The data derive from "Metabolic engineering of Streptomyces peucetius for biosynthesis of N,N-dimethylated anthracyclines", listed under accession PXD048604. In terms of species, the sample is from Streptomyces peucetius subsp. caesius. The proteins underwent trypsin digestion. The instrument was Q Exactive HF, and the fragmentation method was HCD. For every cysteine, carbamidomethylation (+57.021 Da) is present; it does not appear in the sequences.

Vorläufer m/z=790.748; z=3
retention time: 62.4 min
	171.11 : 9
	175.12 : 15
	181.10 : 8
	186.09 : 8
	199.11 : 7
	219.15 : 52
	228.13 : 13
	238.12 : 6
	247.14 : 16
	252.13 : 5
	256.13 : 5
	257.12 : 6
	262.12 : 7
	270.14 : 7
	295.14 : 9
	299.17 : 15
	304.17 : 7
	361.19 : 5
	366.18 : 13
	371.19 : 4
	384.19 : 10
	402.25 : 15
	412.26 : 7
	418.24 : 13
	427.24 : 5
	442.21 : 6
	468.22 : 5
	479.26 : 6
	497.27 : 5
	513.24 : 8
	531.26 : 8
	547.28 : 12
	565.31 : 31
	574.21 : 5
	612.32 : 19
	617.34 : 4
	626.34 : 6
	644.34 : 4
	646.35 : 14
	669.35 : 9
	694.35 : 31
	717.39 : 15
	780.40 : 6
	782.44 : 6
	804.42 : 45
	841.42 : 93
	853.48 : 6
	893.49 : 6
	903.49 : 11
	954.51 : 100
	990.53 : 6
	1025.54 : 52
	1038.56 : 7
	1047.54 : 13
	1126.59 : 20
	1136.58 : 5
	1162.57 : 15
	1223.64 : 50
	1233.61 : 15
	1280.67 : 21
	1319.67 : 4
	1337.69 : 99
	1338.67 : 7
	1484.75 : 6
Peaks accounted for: [(175.12, "y1"), (228.13, "b2"), (257.12, "internal AGQ"), (299.17, "b3"), (371.19, "internal LQE"), (412.26, "b4"), (418.24, "y4"), (547.28, "y5"), (646.35, "y6"), (669.35, "b6"), (717.39, "y7"), (782.44, "b7"), (804.42, "y8"), (853.48, "b8"), (903.49, "y9"), (990.53, "y10"), (1038.56, "b10"), (1047.54, "y11"), (1162.57, "y12"), (1233.61, "y13")]
Possible identities:
- VQALQELAGQVADGSVSAVEATAR	99%
Mods: none
Calculated mass: 2369.2187 Da
Cleavages seen: 18 of 23
From protein: DNA-binding protein (OGH68_18700, A0ABY6I8H5)
Measured neutral mass: 2369.222 Da
Order not fixed by the main ion series: V1-Q2, Q5-E6, G9-Q10, A21-A23